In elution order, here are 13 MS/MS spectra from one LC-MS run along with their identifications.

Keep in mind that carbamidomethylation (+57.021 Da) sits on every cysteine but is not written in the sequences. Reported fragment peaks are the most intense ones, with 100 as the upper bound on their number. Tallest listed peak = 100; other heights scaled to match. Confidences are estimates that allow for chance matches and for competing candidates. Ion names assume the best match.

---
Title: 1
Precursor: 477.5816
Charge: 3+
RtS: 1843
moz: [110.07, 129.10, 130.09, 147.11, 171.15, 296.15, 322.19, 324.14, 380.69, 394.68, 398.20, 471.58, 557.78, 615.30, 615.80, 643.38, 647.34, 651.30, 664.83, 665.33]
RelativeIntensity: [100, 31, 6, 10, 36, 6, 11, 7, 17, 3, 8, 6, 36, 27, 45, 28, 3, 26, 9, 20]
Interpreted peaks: 147.11 y_1, 643.38 y_6, 322.19 y_6++, 647.34 y_11++, 324.14 b_2, 651.30 b_5, 394.68 b_6++, 129.10 y_1-H2O, 130.09 y_1-NH3, 296.15 a_2, 471.58 parent-H2O+++, 398.20 internal-PGDK, 110.07 immonium H
Hits:
1. HWQQAHPGDKVK [highly likely, 90%]
Modified residues: none
Monoisotopic mass: 1429.7215 Da
Cleavages seen: 5 of 11
Stretches of unproven order: Q3-A5, P7-V11

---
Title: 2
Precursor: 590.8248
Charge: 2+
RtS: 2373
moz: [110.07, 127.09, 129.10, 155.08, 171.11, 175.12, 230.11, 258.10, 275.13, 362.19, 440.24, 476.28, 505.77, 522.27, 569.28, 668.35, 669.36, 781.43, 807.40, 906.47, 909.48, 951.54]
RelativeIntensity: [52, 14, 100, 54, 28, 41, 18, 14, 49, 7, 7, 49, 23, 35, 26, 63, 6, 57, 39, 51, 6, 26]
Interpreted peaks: 175.12 y_1, 440.24 y_3, 569.28 y_4, 668.35 y_5, 781.43 y_6, 909.48 y_7, 505.77 y_8++, 171.11 b_2, 110.07 immonium H
Hits:
1. VATQIVEHQR [almost certain, 99%]
Modified residues: none
Monoisotopic mass: 1179.6360 Da
Cleavages seen: 7 of 9
Stretches of unproven order: V1-A2, H8-Q9

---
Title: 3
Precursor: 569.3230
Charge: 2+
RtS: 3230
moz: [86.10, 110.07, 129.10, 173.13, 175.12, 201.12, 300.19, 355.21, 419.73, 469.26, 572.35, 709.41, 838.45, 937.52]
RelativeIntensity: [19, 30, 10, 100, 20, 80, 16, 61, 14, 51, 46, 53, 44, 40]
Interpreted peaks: 175.12 y_1, 572.35 y_5, 709.41 y_6, 355.21 y_6++, 838.45 y_7, 419.73 y_7++, 937.52 y_8, 469.26 y_8++, 201.12 b_2, 300.19 b_3, 173.13 a_2, 86.10 immonium L/I, 110.07 immonium H
Hits:
1. SIVEHGQVIR [almost certain, 99%]
Modified residues: none
Monoisotopic mass: 1136.6302 Da
Cleavages seen: 5 of 9
Stretches of unproven order: S1-I2, G6-I9

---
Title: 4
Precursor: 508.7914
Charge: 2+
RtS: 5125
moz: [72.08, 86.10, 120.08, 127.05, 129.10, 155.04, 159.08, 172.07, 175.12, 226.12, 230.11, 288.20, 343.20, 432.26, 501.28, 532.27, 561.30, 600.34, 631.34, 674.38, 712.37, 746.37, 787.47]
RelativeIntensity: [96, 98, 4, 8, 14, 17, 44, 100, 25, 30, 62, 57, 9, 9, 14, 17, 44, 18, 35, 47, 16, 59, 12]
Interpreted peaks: 175.12 y_1, 432.26 y_4, 561.30 y_5, 674.38 y_6, 787.47 y_7, 159.08 b_2, 230.11 b_3, 343.20 b_4, 72.08 immonium V, 86.10 immonium L/I
Hits:
1. TGALIEASVR [almost certain, 99%]
Modified residues: none
Monoisotopic mass: 1015.5662 Da
Cleavages seen: 6 of 9
Stretches of unproven order: T1-G2, A7-V9

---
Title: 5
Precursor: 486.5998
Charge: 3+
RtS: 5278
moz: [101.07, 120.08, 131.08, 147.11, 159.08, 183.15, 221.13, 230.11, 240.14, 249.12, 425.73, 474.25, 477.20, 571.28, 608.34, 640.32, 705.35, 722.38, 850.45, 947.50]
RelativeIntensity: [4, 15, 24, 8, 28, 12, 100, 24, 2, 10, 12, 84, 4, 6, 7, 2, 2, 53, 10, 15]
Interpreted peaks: 640.32 y_5, 850.45 y_7, 425.73 y_7++, 947.50 y_8, 474.25 y_8++, 159.08 b_2, 230.11 b_3, 608.34 b_7, 131.08 a_2, 240.14 internal-AAP, 101.07 immonium Q
Hits:
1. SAAAPLPPLAEQHR [highly likely, 90%]
Modified residues: none
Monoisotopic mass: 1456.7787 Da
Cleavages seen: 5 of 13
Stretches of unproven order: S1-A2, A4-L6, P8-L9, A10-R14

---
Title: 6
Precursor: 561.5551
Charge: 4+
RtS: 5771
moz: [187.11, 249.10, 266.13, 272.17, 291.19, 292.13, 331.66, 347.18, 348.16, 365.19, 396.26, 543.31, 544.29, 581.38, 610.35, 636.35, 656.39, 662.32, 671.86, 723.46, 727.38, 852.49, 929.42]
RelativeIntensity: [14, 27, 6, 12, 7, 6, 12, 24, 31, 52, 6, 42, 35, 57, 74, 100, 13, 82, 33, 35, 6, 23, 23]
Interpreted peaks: 272.17 y_2, 581.38 y_5, 291.19 y_5++, 723.46 y_7, 852.49 y_8, 636.35 y_12++, 671.86 y_13++, 610.35 b_6, 727.38 y_14-NH3++, 187.11 a_2, 292.13 internal-YQ, 396.26 internal-VKPA
Hits:
1. DVKPAVYQAPANHEAAPIVPR [highly likely, 90%]
Modified residues: none
Monoisotopic mass: 2242.1859 Da
Cleavages seen: 7 of 20
Stretches of unproven order: D1-V6, Y7-Q8, P10-H13, P17-V19, P20-R21

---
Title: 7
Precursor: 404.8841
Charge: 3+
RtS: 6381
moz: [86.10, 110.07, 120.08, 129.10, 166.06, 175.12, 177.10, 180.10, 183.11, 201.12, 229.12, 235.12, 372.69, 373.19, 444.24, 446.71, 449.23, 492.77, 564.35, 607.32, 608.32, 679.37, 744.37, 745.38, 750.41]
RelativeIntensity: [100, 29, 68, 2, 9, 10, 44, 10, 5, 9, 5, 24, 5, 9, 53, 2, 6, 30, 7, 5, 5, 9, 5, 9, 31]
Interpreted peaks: 175.12 y_1, 564.35 y_4, 679.37 y_5, 750.41 y_6, 444.24 y_7++, 492.77 y_8++, 229.12 b_2, 744.37 b_7-H2O, 372.69 b_7-H2O++, 201.12 a_2, 235.12 internal-PH, 86.10 immonium L/I, 110.07 immonium H
Hits:
1. IDPHADLLYR [almost certain, 99%]
Modified residues: none
Monoisotopic mass: 1211.6299 Da
Cleavages seen: 6 of 9
Stretches of unproven order: I1-D2, L7-Y9

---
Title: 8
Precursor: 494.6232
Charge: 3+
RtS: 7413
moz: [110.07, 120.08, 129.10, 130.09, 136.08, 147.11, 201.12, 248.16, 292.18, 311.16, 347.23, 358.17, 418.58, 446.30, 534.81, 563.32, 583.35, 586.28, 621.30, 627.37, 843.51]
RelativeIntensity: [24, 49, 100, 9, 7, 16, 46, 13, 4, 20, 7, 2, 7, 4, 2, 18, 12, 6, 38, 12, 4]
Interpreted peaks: 147.11 y_1, 248.16 y_2, 347.23 y_3, 446.30 y_4, 583.35 y_5, 292.18 y_5++, 843.51 y_7, 534.81 y_9++, 563.32 y_10++, 627.37 y_11++, 418.58 y_11+++, 129.10 y_1-H2O, 130.09 y_1-NH3, 201.12 a_2, 110.07 immonium H, 120.08 immonium F
Hits:
1. DLKGPQFLHVVTK [highly likely, 90%]
Modified residues: none
Monoisotopic mass: 1480.8402 Da
Cleavages seen: 9 of 12
Stretches of unproven order: D1-L2, P5-Q6, F7-L8

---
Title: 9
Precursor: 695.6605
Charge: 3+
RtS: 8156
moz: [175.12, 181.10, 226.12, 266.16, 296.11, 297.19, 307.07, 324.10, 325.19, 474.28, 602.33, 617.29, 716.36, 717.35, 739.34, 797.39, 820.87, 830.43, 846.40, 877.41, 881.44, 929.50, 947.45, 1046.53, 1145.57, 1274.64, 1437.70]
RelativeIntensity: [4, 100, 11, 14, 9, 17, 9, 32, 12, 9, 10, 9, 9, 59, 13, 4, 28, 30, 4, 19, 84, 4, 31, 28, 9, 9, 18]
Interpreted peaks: 175.12 y_1, 474.28 y_4, 846.40 y_7, 947.45 y_8, 1046.53 y_9, 1145.57 y_10, 1274.64 y_11, 1437.70 y_12, 797.39 y_14++, 881.44 y_16++, 324.10 b_2, 296.11 a_2, 226.12 internal-PAG, 325.19 internal-PAGV, 617.29 internal-PAGVYE
Hits:
1. YCPAGVYEVVTQEDGNKR [almost certain, 99%]
Modified residues: only the fixed ones
Monoisotopic mass: 2083.9633 Da
Cleavages seen: 10 of 17
Stretches of unproven order: Y1-C2, P3-A4, G5-V6, Q12-D14, G15-K17

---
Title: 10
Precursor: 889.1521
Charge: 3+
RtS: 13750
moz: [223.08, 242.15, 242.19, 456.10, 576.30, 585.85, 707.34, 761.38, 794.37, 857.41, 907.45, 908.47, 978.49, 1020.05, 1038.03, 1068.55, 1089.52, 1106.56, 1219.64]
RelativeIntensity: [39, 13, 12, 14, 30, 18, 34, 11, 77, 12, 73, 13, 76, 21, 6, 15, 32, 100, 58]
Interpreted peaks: 576.30 y_6, 707.34 y_7, 794.37 y_8, 907.45 y_9, 978.49 y_10, 1106.56 y_11, 1219.64 y_12, 1089.52 y_11-NH3, 242.15 internal-LQ, 242.19 internal-IK
Hits:
1. VIKPGPVQMAGPTAVLQALSMSGGLDK [highly likely, 90%]
Modified residues: none
Monoisotopic mass: 2664.4343 Da
Cleavages seen: 7 of 26
Stretches of unproven order: V1-V15, S22-K27

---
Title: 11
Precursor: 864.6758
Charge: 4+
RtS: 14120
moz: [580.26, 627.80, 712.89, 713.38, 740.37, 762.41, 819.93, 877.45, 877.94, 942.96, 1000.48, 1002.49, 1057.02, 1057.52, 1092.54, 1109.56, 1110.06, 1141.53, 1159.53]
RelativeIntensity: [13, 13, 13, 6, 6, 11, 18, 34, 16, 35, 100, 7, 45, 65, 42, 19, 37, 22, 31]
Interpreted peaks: 712.89 y_13++, 762.41 y_14++, 819.93 y_15++, 877.45 y_16++, 942.96 y_17++, 1000.48 y_18++, 1057.02 y_19++, 1092.54 y_20++, 1159.53 b_11, 1141.53 b_11-H2O, 1057.52 y_19++ iso1
Hits:
1. LPGQEPSFSDTLALDMDDVEASLAGPKRPQDR [highly likely, 90%]
Modified residues: none
Monoisotopic mass: 3454.6675 Da
Cleavages seen: 9 of 31
Stretches of unproven order: L1-T11, E20-R32

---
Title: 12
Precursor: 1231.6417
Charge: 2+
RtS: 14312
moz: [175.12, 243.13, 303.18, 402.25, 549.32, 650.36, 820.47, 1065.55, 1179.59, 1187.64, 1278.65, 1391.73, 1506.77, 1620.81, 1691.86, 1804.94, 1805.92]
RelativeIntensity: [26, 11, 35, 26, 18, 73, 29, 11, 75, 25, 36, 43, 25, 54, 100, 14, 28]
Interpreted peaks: 175.12 y_1, 303.18 y_2, 402.25 y_3, 549.32 y_4, 650.36 y_5, 820.47 y_7, 1065.55 y_9, 1179.59 y_10, 1278.65 y_11, 1391.73 y_12, 1506.77 y_13, 1620.81 y_14, 1691.86 y_15, 1804.94 y_16, 243.13 b_2
Hits:
1. EIVSTQIANDLVNNMGITFVQR [almost certain, 99%]
Modified residues: none
Monoisotopic mass: 2461.2635 Da
Cleavages seen: 15 of 21
Stretches of unproven order: E1-I2, V3-Q6, N14-M15, G16-I17

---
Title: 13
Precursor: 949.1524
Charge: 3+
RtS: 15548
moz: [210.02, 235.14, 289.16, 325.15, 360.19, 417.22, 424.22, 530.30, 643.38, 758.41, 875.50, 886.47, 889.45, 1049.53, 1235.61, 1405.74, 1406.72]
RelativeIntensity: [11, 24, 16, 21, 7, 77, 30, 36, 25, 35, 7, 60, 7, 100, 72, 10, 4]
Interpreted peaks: 289.16 y_2, 360.19 y_3, 417.22 y_4, 530.30 y_5, 643.38 y_6, 758.41 y_7, 886.47 y_8, 1049.53 y_9, 1235.61 y_10, 1405.74 y_12, 889.45 b_8-H2O, 235.14 a_2
Hits:
1. YVETTLVTIAYDAGLWYQDLLGANR [highly likely, 90%]
Modified residues: none
Monoisotopic mass: 2844.4334 Da
Cleavages seen: 10 of 24
Stretches of unproven order: Y1-A13, G14-L15, N24-R25

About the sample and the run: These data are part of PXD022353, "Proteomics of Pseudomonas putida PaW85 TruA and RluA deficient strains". The sample analysed here came from Pseudomonas putida KT2440. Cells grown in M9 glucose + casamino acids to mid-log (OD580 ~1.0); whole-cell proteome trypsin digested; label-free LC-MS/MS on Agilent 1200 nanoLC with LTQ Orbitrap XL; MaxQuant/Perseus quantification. The sample: strain: PaW85 (KT2440 isogenic); material: whole cells; genotype: rluA deletion; medium: M9 glucose + casamino acids; time: mid-log phase. The digesting enzyme was trypsin. The experiment used LTQ Orbitrap XL as its mass spectrometer.